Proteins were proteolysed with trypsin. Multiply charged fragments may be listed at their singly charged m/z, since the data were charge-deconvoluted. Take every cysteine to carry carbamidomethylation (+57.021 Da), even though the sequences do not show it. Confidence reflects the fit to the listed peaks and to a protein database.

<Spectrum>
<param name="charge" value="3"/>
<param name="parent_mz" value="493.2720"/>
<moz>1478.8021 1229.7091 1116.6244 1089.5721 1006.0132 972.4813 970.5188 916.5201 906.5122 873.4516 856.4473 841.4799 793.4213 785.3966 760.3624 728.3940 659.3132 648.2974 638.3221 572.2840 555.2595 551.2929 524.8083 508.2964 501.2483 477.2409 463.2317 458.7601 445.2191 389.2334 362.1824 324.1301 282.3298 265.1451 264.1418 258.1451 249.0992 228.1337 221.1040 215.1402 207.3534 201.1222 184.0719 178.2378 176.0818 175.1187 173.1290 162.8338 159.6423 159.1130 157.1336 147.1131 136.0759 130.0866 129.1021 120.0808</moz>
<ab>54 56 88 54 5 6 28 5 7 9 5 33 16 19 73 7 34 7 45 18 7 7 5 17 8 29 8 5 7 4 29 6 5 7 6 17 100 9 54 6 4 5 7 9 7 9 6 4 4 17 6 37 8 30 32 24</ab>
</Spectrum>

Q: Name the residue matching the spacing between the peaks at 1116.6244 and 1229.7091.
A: Measured gap 113.0847 versus residue mass 113.0841: a match to leucine or isoleucine (L/I).

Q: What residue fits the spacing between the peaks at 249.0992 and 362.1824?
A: Gap: 113.0832 | Match: leucine or isoleucine (L/I) | Residue mass: 113.0841

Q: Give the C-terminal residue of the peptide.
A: K (lysine).

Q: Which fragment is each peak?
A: 147.11 (y1), 389.23 (y3), 916.52 (y7), 458.76 (y7^2+), 508.30 (y8^2+), 1116.62 (y9), 1229.71 (y10), 249.10 (b2), 362.18 (b3), 463.23 (b4), 1089.57 (b9), 129.10 (y1-18), 130.09 (y1-17), 258.15 (y2-18), 501.25 (y4-17), 445.22 (b4-18), 221.10 (a2), 173.13 (internal TV-28), 201.12 (internal TV), 215.14 (internal LT)

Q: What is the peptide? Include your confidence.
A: [-17.0265]-QHLTVIREEIEK
Conf.: almost certain, 99%